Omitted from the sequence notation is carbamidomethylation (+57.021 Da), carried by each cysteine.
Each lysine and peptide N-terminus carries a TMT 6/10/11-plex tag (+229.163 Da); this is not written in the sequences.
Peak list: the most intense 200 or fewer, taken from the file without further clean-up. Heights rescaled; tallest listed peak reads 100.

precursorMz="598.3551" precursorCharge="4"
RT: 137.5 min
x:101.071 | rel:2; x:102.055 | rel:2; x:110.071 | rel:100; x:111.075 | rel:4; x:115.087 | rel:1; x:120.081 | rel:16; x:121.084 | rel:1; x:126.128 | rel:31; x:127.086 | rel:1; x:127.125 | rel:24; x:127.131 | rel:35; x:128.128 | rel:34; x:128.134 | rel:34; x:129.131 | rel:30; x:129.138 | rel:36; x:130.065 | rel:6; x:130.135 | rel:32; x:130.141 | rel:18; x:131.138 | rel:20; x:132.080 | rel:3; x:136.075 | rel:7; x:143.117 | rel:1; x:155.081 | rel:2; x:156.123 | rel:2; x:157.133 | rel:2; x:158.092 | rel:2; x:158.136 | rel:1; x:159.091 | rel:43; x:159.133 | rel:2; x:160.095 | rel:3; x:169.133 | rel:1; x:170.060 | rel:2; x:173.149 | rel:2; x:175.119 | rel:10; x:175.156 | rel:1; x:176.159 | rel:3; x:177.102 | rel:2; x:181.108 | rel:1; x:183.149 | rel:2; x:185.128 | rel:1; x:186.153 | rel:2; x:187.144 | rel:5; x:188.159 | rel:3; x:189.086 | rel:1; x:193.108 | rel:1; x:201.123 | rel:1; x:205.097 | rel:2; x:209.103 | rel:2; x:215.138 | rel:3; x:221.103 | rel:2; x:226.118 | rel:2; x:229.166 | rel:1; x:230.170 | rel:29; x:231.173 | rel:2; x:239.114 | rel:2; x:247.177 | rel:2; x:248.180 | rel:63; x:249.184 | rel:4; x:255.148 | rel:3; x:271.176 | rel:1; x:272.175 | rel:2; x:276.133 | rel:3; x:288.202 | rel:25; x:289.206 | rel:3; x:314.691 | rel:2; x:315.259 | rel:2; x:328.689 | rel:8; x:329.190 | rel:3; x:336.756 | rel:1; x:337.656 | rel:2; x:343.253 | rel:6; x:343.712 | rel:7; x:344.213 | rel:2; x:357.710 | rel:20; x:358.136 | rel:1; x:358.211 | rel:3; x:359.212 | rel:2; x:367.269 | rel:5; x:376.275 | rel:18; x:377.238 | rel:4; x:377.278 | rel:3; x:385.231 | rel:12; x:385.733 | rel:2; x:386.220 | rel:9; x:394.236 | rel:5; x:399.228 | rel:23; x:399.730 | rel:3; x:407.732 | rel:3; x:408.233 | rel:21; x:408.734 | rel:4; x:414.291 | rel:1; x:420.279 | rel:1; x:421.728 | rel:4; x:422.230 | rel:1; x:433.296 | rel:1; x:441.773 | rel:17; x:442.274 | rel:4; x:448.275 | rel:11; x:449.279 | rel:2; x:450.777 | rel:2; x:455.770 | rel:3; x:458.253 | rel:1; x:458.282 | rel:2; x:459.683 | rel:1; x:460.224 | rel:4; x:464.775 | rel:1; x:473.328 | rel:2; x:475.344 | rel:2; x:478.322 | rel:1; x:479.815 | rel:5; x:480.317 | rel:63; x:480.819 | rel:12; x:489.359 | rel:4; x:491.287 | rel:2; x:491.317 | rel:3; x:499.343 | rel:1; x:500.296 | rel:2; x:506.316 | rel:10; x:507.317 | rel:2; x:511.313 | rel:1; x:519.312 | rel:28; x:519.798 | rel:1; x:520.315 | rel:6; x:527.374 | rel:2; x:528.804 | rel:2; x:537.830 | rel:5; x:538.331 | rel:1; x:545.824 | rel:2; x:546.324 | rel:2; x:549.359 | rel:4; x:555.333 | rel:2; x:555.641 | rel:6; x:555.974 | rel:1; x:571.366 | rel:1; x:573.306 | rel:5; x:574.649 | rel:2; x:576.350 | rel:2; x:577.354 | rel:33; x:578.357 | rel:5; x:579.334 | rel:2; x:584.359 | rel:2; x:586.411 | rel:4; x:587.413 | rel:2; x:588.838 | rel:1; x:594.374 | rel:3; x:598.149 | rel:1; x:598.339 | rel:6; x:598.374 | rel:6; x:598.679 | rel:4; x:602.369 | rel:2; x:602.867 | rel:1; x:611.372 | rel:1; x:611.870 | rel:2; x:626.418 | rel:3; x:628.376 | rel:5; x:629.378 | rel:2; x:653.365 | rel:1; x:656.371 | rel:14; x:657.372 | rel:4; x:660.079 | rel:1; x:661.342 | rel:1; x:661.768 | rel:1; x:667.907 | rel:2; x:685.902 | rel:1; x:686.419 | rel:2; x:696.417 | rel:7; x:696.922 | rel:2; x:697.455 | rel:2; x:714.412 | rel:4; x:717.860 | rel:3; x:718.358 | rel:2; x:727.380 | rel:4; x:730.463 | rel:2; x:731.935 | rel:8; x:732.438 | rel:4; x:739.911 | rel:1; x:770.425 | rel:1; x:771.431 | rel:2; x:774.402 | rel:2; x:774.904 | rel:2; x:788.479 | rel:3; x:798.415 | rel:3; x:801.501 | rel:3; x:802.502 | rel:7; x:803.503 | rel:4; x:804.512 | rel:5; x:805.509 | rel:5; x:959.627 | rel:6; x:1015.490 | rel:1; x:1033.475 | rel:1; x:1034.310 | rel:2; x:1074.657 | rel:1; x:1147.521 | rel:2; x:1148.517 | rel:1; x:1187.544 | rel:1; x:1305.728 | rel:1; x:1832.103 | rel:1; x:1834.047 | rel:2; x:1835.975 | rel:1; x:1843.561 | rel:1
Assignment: LYAHTIAGFLDPEKK
Conf.: 99%
Mass error: -2.7 ppm; Explained intensity: 59%; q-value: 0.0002; Observed mass: 2389.391 Da
Ion assignments: 376.275 is y1 | 367.269 is y2^2 | 959.627 is y4 | 480.317 is y4^2 | 1074.657 is y5 | 537.830 is y5^2 | 594.374 is y6^2 | 667.907 is y7^2 | 696.417 is y8^2 | 731.935 is y9^2 | 788.479 is y10^2 | 343.253 is b1 | 506.316 is b2 | 577.354 is b3 | 714.412 is b4 | 357.710 is b4^2 | 408.233 is b5^2 | 464.775 is b6^2 | 500.296 is b7^2 | 528.804 is b8^2 | 399.228 is b5-18^2 | 455.770 is b6-18^2 | 491.287 is b7-18^2 | 519.798 is b8-18^2 | 315.259 is a1 | 478.322 is a2 | 549.359 is a3 | 686.419 is a4 | 157.133 is int(IA-28) | 177.102 is int(GF-28) | 181.108 is int(AH-28) | 185.128 is int(IA) | 187.144 is int(TI-28) | 205.097 is int(GF) | 209.103 is int(AH) | 215.138 is int(TI) | 221.103 is int(HT-18) | 239.114 is int(HT) | 276.133 is int(AGF) | 584.359 is int(PEK) | 102.055 is imm(E) | 110.071 is imm(H) | 120.081 is imm(F) | 136.075 is imm(Y) | 230.170 is whole tag | 126.128 is reporter ion | 127.125 is reporter ion | 127.131 is reporter ion | 128.128 is reporter ion | 128.134 is reporter ion | 129.131 is reporter ion | 129.138 is reporter ion | 130.135 is reporter ion | 130.141 is reporter ion | 131.138 is reporter ion | 111.075 is imm(H) iso1 | 121.084 is imm(F) iso1 | 231.173 is whole tag iso1 | 358.211 is b4^2 iso1 | 377.278 is y1 iso1 | 399.730 is b5-18^2 iso1 | 408.734 is b5^2 iso1 | 480.819 is y4^2 iso1 | 507.317 is b2 iso1 | 538.331 is y5^2 iso1 | 578.357 is b3 iso1 | 696.922 is y8^2 iso1 | 732.438 is y9^2 iso1

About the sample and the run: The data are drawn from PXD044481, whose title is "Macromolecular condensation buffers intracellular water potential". Sample origin: Mus musculus. Experimental condition: material: primary lung fibroblasts; tmt channels: control, hypoosmotic, hyperosmotic, low temperature, high temperature (duplicates) mixed in one run. Digested with trypsin. Fragment spectra were generated by HCD and measured on Q Exactive.